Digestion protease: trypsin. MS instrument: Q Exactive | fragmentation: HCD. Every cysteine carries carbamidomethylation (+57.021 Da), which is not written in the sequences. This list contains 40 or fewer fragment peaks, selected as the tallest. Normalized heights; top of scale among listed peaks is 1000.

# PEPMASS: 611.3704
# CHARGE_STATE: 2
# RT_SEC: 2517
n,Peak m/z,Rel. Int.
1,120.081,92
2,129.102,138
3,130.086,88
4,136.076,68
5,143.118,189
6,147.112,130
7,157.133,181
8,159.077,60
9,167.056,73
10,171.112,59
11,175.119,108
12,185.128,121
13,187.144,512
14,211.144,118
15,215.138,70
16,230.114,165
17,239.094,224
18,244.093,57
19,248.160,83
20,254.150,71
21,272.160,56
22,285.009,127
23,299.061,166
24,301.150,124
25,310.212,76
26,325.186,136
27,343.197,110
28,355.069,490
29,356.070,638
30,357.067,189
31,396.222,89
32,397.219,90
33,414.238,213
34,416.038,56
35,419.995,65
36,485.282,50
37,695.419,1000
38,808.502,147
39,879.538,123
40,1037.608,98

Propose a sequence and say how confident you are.
1. AISAALPLAPAAR: 99%

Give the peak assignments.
{"175.12": "y1", "485.28": "y5", "695.42": "y7", "879.54": "y9", "1037.61": "y11", "185.13": "b2", "272.16": "b3", "343.20": "b4", "414.24": "b5", "397.22": "y4-NH3", "254.15": "b3-H2O", "325.19": "b4-H2O", "396.22": "b5-H2O", "157.13": "a2", "230.11": "internal SAA"}

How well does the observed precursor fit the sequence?
With a calculated m/z of 611.3693, the error comes to +1.8 ppm.

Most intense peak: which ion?
At m/z 695.419 the ion is y7, which denotes the last 7 residues (PLAPAAR), charge 1+.

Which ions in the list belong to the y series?
y1, y5, y7, y9 and y11.